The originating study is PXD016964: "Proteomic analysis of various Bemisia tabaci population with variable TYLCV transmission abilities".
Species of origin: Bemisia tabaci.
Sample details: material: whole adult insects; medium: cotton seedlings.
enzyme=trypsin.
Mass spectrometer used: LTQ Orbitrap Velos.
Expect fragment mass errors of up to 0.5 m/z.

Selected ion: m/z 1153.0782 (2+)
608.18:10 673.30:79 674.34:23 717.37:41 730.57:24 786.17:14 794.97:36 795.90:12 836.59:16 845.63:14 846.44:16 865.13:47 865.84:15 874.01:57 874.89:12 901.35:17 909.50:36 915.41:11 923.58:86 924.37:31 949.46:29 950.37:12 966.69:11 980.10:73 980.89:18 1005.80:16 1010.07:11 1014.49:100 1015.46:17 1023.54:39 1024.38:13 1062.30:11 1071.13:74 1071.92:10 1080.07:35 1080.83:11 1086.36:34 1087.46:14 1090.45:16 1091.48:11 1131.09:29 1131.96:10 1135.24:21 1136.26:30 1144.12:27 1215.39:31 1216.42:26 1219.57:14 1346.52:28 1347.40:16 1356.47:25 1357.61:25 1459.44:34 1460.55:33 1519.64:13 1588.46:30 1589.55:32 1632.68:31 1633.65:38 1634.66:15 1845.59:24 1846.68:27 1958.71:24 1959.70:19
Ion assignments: 717.37 (y7); 846.44 (y8); 1090.45 (y10); 1219.57 (y11); 1356.47 (y12); 1519.64 (y13); 1632.68 (y14); 673.30 (b6); 786.17 (b7); 949.46 (b8); 1086.36 (b9); 1215.39 (b10); 608.18 (b10 2+); 1346.52 (b11); 1459.44 (b12); 1588.46 (b13); 794.97 (b13 2+); 1845.59 (b16); 923.58 (b16 2+); 1958.71 (b17); 980.10 (b17 2+); 1023.54 (b18 2+); 1080.07 (b19 2+); 1144.12 (prec-H2O 2+); 674.34 (b6 isotope); 950.37 (b8 isotope); 1087.46 (b9 isotope); 1091.48 (y10 isotope); 1216.42 (b10 isotope); 1347.40 (b11 isotope); 1357.61 (y12 isotope); 1460.55 (b12 isotope); 1589.55 (b13 isotope); 1633.65 (y14 isotope); 1846.68 (b16 isotope); 1959.70 (b17 isotope)
Putative peptide: TREGNDLYHEMIETGVISLK [high, 99%]
Mods: none
Error: -0.1 ppm
Protein: ATP synthase subunit beta (BEMITA_LOCUS2140, A0A9P0A2J4)
Protein's organism: Bemisia tabaci
Neutral mass: 2304.142 Da
Residues the ladder does not order: T1-D6, T14-V16